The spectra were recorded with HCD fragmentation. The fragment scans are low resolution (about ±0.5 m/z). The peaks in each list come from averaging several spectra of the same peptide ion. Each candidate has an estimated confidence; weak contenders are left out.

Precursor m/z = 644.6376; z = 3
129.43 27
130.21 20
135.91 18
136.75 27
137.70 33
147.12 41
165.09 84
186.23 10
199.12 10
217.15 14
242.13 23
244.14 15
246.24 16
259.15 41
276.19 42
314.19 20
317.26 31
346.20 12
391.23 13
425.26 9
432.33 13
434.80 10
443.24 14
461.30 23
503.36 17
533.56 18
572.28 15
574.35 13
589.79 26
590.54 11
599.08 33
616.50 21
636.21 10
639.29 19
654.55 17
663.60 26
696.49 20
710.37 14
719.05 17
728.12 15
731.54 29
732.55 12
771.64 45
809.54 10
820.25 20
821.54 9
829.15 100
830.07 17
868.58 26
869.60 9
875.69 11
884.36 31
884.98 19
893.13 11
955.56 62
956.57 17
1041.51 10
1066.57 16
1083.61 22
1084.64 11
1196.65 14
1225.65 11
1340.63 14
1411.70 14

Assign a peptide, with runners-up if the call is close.
FQDSEELQSHDLADAVK
Conf.: near certain
Other possibilities: n/a

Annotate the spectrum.
147.12  y1
246.24  y2
317.26  y3
432.33  y4
503.36  y5
616.50  y6
731.54  y7
868.58  y8
434.80  y8++
955.56  y9
1083.61  y10
1196.65  y11
599.08  y11++
663.60  y12++
728.12  y13++
771.64  y14++
829.15  y15++
893.13  y16++
276.19  b2
391.23  b3
1066.57  y10-NH3
654.55  y12-H2O++
719.05  y13-H2O++
259.15  b2-NH3
461.30  b4-NH3
1411.70  b12-H2O
732.55  y7 M+1
869.60  y8 M+1
956.57  y9 M+1
1084.64  y10 M+1